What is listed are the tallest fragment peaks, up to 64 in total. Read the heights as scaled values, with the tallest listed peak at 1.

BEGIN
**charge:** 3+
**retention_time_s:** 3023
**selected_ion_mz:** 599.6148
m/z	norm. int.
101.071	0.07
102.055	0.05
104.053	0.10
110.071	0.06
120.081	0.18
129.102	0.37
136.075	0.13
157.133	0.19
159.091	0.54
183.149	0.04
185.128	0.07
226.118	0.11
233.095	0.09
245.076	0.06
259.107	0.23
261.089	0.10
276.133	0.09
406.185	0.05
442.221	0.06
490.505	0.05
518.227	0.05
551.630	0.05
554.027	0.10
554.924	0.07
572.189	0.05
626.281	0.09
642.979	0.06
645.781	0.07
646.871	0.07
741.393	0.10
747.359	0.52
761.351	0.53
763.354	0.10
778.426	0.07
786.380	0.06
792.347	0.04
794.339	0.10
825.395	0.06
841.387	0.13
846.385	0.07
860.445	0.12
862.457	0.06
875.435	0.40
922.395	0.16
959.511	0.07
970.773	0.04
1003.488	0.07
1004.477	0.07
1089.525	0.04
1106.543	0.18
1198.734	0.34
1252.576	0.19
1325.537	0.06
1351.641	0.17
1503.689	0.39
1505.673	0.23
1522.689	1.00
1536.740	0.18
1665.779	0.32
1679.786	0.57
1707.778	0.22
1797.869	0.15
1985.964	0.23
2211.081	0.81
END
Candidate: MEKEFEQIDRAGSWA - 99%
Elemental formula: C78H117N21O26S; Matched intensity: 38%; Bonds covered: 7 of 14; Organism: Bos taurus; Neutral mass: 1795.823 Da; Order taken from the database: K3-E4, F5-E6, I8-S13
Fragment assignments:
y2: 276.13
y8: 875.44
y9: 1003.49
y13: 1536.74
y14: 1665.78
b2: 261.09
b4: 518.23
b6: 794.34
b7: 922.40
b13(2+): 761.35
b14: 1707.78
b13-H2O: 1503.69
a2: 233.10
a14: 1679.79
immonium Q: 101.07
immonium E: 102.06
immonium M: 104.05
immonium F: 120.08
immonium W: 159.09

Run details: The sample was obtained from Bos taurus. Immunopeptidomics of Theileria parva-infected bovine lymphocyte cell lines with defined BoLA genotypes, to identify parasite peptides presented by BoLA-I and BoLA-DR as candidate T-cell antigens. These runs hold BoLA-DR (ILA-21) eluted peptides from individual cell lines, split into pooled odd and even HPLC fractions. No protease was added before measurement.